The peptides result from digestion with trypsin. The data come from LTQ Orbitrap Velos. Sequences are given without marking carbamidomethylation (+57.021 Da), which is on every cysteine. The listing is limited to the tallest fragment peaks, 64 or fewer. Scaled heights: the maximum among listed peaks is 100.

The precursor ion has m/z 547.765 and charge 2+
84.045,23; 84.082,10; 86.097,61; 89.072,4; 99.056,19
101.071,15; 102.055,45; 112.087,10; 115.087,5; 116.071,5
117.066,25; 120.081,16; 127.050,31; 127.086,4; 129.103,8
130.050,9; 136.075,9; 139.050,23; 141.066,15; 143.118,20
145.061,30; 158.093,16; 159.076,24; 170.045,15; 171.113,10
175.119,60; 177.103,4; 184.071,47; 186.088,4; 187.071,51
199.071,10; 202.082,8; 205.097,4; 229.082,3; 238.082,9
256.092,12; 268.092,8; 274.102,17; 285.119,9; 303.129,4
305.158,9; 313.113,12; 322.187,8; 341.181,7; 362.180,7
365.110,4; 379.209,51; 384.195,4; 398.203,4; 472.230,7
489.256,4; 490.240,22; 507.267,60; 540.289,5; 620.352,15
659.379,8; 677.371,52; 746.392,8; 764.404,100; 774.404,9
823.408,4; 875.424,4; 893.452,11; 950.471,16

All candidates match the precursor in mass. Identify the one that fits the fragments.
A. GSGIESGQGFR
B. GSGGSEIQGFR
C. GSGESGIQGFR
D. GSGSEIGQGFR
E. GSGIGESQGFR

(C)
b and y ions matched to peaks: 8 for A, 9 for B, 11 for C, 9 for D and 9 for E.

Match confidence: 99%
Peak assignments:
- imm. E-H2O, 84.045
- imm. L/I, 86.097
- imm. Q, 101.071
- imm. E, 102.055
- imm. R-NH3, 112.087
- a2, 117.066
- imm. F, 120.081
- b2-H2O, 127.050
- internal-GI-CO, 143.118
- b2, 145.061
- y1-NH3, 158.093
- internal-GE-CO, 159.076
- internal-GI, 171.113
- y1, 175.119
- internal-GF-CO, 177.103
- b3-H2O, 184.071
- internal-QG, 186.088
- internal-GE, 187.071
- b3, 202.082
- internal-GF, 205.097
- internal-SGE-H2O, 256.092
- internal-SGE, 274.102
- y2-NH3, 305.158
- b4-H2O, 313.113
- y2, 322.187
- y3-NH3, 362.180
- y3, 379.209
- y4-H2O, 489.256
- y4-NH3, 490.240
- y4, 507.267
- y5, 620.352
- y6, 677.371
- y7-H2O, 746.392
- y7, 764.404
- y8, 893.452
- y9, 950.471